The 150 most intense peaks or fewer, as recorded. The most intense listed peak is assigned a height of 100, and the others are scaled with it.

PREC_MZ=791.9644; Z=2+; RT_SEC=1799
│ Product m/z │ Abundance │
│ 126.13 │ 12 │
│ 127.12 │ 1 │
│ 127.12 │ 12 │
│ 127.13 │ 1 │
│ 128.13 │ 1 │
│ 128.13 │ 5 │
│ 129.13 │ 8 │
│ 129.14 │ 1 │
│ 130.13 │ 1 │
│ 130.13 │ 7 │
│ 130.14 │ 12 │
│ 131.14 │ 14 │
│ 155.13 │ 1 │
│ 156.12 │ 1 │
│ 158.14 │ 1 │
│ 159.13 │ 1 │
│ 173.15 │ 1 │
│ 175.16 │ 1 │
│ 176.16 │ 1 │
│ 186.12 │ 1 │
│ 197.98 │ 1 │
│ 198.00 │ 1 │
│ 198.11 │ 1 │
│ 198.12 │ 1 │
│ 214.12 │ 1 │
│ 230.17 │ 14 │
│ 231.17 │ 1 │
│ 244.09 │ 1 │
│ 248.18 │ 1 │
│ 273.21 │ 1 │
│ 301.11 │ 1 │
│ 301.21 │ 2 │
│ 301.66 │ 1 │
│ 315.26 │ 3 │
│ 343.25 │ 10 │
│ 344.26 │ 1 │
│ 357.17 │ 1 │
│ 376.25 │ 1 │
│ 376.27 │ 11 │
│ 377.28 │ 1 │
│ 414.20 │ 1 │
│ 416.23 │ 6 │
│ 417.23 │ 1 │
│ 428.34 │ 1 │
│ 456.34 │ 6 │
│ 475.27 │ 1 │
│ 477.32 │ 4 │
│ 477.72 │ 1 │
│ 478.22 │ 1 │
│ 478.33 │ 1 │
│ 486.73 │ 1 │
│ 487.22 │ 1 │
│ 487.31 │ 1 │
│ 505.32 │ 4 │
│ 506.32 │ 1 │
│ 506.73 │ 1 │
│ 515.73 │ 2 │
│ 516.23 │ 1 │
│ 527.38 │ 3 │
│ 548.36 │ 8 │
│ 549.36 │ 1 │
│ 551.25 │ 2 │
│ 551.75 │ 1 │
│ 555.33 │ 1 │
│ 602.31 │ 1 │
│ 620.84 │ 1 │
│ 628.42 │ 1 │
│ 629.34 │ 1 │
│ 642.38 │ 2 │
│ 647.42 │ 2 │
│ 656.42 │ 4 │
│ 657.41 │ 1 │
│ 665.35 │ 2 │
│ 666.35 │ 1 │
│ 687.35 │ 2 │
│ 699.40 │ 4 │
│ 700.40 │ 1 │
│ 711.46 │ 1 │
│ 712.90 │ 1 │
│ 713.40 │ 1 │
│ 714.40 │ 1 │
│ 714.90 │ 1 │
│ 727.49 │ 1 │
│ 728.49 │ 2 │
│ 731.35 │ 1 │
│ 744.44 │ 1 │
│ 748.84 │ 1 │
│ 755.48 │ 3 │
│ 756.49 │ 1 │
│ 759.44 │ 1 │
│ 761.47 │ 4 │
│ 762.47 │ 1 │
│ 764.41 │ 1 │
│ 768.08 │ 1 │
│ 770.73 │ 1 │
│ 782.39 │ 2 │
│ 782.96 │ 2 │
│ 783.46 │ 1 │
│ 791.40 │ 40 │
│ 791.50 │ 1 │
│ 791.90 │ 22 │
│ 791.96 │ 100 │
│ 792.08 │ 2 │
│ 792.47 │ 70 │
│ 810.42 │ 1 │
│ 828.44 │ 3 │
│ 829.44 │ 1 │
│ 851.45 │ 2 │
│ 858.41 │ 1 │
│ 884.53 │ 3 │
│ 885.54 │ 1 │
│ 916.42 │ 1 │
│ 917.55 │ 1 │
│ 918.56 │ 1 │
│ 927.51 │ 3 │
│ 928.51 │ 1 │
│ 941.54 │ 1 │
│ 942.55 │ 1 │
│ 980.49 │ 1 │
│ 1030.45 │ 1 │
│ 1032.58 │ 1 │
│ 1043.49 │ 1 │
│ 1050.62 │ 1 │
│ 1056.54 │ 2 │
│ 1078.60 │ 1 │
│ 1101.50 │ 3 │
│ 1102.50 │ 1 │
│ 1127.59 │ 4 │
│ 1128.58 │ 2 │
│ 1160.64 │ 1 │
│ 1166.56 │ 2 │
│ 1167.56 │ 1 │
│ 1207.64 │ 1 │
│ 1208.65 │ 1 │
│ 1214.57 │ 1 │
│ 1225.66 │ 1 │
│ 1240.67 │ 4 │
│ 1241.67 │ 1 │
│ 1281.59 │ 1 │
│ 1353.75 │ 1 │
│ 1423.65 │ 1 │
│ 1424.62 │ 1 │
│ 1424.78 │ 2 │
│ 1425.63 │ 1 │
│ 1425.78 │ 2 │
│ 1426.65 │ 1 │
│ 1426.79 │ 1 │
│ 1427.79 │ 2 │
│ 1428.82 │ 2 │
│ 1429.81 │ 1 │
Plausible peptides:
1) (tmt)-LIAEVEGHEK(tmt)	almost certain, 99%
Elemental formula: C65[13C]8H121N15[15N]2O21
Share of listed intensity explained: 67%
Backbone bonds with an ion: 9 of 9
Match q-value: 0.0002
Order taken from the database: none
Fragment matches:
126.13	reporter ion
127.12	reporter ion
127.12	reporter ion
127.13	reporter ion
128.13	reporter ion
128.13	reporter ion
129.13	reporter ion
129.14	reporter ion
130.13	reporter ion
130.13	reporter ion
130.14	reporter ion
131.14	reporter ion
230.17	tag ion
231.17	tag ion iso1
315.26	a1
343.25	b1
344.26	b1 iso1
376.27	y1
377.28	y1 iso1
428.34	a2
456.34	b2
487.31	y2-H2O
505.32	y2
506.32	y2 iso1
527.38	b3
620.84	y9²⁺
628.42	a4
642.38	y3
656.42	b4
699.40	y4
700.40	y4 iso1
727.49	a5
755.48	b5
756.49	b5 iso1
782.96	precursor-H2O²⁺
783.46	precursor-H2O²⁺ iso1
791.96	precursor²⁺
792.47	precursor²⁺ iso1
810.42	y5-H2O
828.44	y5
829.44	y5 iso1
884.53	b6
885.54	b6 iso1
927.51	y6
928.51	y6 iso1
941.54	b7
942.55	b7 iso1
1050.62	a8
1056.54	y7
1078.60	b8
1127.59	y8
1128.58	y8 iso1
1207.64	b9
1208.65	b9 iso1
1240.67	y9
1241.67	y9 iso1
Another precursor seems to contribute: (tmt)-ADWESVC(cam)EK(tmt) (2+, m/z 791.40): b2 416.23, b3 602.31, y3 665.35, b4 731.35, y4 764.41, y5 851.45, y6 980.49, y7 1166.56, y8 1281.59

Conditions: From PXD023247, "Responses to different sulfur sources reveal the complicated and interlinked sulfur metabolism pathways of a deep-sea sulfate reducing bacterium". Species of origin: Oceanidesulfovibrio marinus. Sample conditions: run type: fraction series; strain: CS1; material: cells. The peptides result from digestion with trypsin. Instrument and fragmentation method: Q Exactive Plus, HCD.